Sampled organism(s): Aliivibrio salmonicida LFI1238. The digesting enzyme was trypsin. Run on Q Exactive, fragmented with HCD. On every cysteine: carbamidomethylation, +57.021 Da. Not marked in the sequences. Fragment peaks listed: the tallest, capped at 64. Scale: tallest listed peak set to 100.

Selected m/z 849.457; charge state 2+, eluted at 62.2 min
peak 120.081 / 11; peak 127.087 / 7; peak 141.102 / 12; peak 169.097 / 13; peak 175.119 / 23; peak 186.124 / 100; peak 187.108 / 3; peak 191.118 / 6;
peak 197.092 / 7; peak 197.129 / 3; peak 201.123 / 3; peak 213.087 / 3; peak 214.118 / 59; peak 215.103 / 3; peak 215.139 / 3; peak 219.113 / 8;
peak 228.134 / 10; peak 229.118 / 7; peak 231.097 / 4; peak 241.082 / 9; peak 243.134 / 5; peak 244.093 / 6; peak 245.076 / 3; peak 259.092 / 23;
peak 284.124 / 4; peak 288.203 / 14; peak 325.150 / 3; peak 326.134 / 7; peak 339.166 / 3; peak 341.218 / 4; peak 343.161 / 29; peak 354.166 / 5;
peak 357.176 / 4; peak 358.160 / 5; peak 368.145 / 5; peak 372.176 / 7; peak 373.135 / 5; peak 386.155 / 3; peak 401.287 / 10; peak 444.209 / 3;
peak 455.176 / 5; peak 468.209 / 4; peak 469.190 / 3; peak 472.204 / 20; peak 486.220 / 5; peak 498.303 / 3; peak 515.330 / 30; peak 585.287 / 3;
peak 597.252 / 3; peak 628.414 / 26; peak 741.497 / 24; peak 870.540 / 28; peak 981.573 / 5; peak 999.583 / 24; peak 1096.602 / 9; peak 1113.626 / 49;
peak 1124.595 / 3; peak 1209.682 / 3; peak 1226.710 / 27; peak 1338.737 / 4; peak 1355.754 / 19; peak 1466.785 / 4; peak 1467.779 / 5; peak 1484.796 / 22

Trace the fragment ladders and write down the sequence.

The precursor at m/z 849.457 with charge 2+ has a neutral mass of 1696.899 Da.

Stepping through the y ions from the C-terminus, beginning from water plus a proton (19.018):
y1 175.119: +156.101 = R
y2 288.203: +113.084 = L/I
y3 401.287: +113.084 = L/I
y4 515.330: +114.043 = N
y5 628.414: +113.084 = L/I
y6 741.497: +113.083 = L/I
y7 870.540: +129.043 = E
y8 999.583: +129.043 = E
y9 1113.626: +114.043 = N
y10 1226.710: +113.084 = L/I
y11 1355.754: +129.044 = E
y12 1484.796: +129.042 = E
Last y ion to whole peptide (MH+): 213.11 = a gap that may be G + R, or N + V (this step gives no order)

b series, N-terminal end first, starting from the mass of a proton (1.007):
b2 214.118: +213.111 = a gap that may be G + R, or N + V (this step gives no order)
b3 343.161: +129.043 = E
b4 472.204: +129.043 = E
b5 585.287: +113.083 = L/I

Reading, N- to C-terminus: [213.111 Da]EELNEELLNLLR (unresolved stretches are given as masses). Leu and Ile weigh the same, so both are written L.

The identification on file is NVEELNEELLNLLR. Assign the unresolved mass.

213.111 Da is NV, whose residues add up to 213.111.
The whole peptide comes to 1696.900 Da, against 1696.899 measured.

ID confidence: confident
Fragment matches: 186.12 (a2), 214.12 (b2), 1113.63 (y9), 515.33 (y4), 343.16 (b3), 870.54 (y7), 1226.71 (y10), 628.41 (y5), 999.58 (y8), 741.50 (y6), 259.09 (int. EE), 175.12 (y1), 1484.80 (y12), 472.20 (b4), 1355.75 (y11), 288.20 (y2), 401.29 (y3), 228.13 (int. LN), 241.08 (int. EE-H2O), 1096.60 (y9-NH3), 326.13 (b3-NH3), 372.18 (int. EEL), 229.12 (int. VE), 197.09 (b2-NH3), 244.09 (int. NE), 486.22 (int. EELN), 354.17 (int. EEL-H2O), 373.14 (int. NEE), 243.13 (int. EL), 358.16 (int. VEE), 1467.78 (y12-NH3), 455.18 (b4-NH3), 981.57 (y8-H2O), 231.10 (int. EE-CO), 1338.74 (y11-NH3), 357.18 (int. ELN), 341.22 (int. LLN), 1466.79 (y12-H2O), 498.30 (y4-NH3), 215.14 (int. EL-CO), 325.15 (b3-H2O), 585.29 (b5), 1209.68 (y10-NH3), 339.17 (int. ELN-H2O), 201.12 (int. VE-CO), 444.21 (a4)